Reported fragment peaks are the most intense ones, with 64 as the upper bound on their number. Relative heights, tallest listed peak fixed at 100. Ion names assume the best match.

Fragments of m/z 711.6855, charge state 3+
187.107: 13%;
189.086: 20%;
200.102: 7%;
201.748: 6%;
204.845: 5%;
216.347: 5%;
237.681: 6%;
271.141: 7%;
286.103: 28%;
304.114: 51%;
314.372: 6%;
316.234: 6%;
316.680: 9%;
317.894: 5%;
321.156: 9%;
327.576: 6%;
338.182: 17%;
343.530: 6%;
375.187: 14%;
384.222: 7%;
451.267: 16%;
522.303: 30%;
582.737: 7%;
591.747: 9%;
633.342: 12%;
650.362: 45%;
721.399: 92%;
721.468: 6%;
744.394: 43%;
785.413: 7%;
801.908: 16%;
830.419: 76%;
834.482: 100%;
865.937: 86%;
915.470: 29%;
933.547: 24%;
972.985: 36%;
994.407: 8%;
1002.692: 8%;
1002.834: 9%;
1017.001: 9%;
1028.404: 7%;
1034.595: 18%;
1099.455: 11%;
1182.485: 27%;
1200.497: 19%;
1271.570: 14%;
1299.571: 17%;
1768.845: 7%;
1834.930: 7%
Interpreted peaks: 338.182 [y2]; 451.267 [y3]; 522.303 [y4]; 650.362 [y5]; 721.399 [y6]; 834.482 [y7]; 933.547 [y8]; 1034.595 [y9]; 801.908 [y15^2]; 830.419 [y16^2]; 865.937 [y17^2]; 915.470 [y18^2]; 972.985 [y19^2]; 189.086 [b2]; 304.114 [b3]; 1028.404 [b11]; 1099.455 [b12]; 1200.497 [b13]; 1299.571 [b14]; 321.156 [y2-17]; 286.103 [b3-18]; 1182.485 [b13-18]; 1271.570 [a14]; 200.102 [internal-AQ]; 271.141 [internal-AQA]; 375.187 [internal-TTTA]; 384.222 [internal-LAQA]
Sequence: TSDVAGDGTTTATVLAQAIYR and a sodium ion in place of a proton (+21.982 Da), position not fixed by the fragments - probable
Taxon: Chlorobaculum tepidum

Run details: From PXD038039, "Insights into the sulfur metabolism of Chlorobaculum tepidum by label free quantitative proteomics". Sample from Chlorobaculum tepidum TLS. Sample details: material: whole cell lysate; time: 40 hours post incubation. Proteins were subjected to digestion with trypsin. MS2 fragmentation method: HCD.